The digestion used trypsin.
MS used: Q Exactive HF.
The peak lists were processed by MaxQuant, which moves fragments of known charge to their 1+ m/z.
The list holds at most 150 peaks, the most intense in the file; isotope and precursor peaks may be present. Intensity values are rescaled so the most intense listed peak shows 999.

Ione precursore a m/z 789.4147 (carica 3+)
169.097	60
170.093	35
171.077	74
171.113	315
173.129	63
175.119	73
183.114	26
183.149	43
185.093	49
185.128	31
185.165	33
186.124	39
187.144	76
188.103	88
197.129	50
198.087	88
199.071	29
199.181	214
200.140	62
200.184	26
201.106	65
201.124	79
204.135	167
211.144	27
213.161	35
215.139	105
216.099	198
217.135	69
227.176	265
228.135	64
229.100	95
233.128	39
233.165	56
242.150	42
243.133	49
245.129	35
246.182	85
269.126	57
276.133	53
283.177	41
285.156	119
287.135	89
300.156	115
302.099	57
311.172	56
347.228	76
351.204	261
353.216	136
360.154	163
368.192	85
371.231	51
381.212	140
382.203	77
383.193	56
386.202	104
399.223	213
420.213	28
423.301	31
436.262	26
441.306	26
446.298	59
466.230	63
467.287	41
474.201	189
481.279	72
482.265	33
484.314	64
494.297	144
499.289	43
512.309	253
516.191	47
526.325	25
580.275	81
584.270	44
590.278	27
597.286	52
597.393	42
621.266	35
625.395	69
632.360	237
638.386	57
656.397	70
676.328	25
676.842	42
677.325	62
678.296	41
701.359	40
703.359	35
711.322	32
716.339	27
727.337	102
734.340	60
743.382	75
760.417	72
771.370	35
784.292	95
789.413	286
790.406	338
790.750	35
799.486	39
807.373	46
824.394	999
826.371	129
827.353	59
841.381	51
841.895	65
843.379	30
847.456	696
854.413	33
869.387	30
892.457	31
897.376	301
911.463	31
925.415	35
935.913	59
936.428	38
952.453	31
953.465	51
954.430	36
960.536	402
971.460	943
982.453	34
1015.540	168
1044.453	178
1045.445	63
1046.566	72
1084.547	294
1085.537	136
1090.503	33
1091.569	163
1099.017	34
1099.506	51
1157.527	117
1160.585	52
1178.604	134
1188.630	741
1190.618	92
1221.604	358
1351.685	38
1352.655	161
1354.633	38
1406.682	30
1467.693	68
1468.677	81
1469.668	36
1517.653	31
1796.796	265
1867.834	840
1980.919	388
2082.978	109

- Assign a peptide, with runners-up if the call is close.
  LLITTNPFDYPMISQGEVTVK, near certain

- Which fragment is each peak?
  {"1188.630": "y11+", "847.456": "y8+", "960.536": "y9+", "789.413": "parent+++", "227.176": "b2+", "632.360": "y6+", "199.181": "a2+", "474.201": "int. NPFD", "1015.540": "b9+", "360.154": "int. PFD", "1091.569": "y10+", "1178.604": "b10+", "215.139": "y4-NH3++", "386.202": "int. ISQG", "246.182": "y2+", "347.228": "y3+", "743.382": "y7-NH3+", "760.417": "y7+", "656.397": "b6+", "446.298": "y4+", "638.386": "b6-H2O+", "1160.585": "b10-H2O+", "1351.685": "y12+", "423.301": "b4-H2O+", "1406.682": "b12+", "441.306": "b4+", "200.184": "a2+ iso1", "676.328": "y18+++"}